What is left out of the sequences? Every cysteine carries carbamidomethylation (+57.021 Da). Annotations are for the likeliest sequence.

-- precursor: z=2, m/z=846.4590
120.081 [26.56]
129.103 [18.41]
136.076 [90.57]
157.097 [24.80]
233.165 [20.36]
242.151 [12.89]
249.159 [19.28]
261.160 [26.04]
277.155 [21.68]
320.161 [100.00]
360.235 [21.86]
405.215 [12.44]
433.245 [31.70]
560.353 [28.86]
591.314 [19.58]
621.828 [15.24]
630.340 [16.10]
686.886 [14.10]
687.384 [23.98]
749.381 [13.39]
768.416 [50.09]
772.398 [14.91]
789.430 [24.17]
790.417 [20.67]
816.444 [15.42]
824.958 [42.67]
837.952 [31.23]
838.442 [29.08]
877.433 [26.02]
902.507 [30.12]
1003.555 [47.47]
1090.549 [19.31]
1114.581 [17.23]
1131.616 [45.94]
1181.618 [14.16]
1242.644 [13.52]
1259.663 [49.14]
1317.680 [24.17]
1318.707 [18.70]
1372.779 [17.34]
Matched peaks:
129.103,a1+
136.076,Imm-Y
157.097,b1+
242.151,int. LQ
249.159,int. YL-CO
277.155,int. YL
320.161,b2+
360.235,y3+
405.215,int. YLQ
433.245,b3+
560.353,y5+
621.828,y11-NH3++
630.340,y11++
686.886,y12++
768.416,y13++
772.398,b6-H2O+
789.430,y7+
790.417,b6+
837.952,p-NH3++
902.507,y8+
1003.555,y9+
1114.581,y10-NH3+
1131.616,y10+
1242.644,y11-NH3+
1259.663,y11+
Candidates:
* (carb)-LYLQQTLNDTVGRK 99%
Theoretical neutral mass: 1690.9002 Da
Matched intensity: 70%
Backbone bonds with an ion: 9 of 13
Protein: Hypoxia-inducible factor 1-alpha inhibitor (HIF1AN, Q9NWT6)
Species: Homo sapiens
Measured neutral mass: 1690.903 Da
Residues the ladder does not order: N8-D9, T10-V11, G12-K14

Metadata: The sample is from Homo sapiens. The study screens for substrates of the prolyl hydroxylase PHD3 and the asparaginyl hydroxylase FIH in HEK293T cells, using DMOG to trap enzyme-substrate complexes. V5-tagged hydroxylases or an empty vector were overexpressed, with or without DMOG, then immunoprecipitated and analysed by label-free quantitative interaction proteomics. Conditions of this sample: strain: HEK293T; medium: DMEM with 10% fetal calf serum and 2 mM glutamine; method: Q Exactive, HCD, label-free. The protease here was trypsin. Peptide fragmentation: HCD.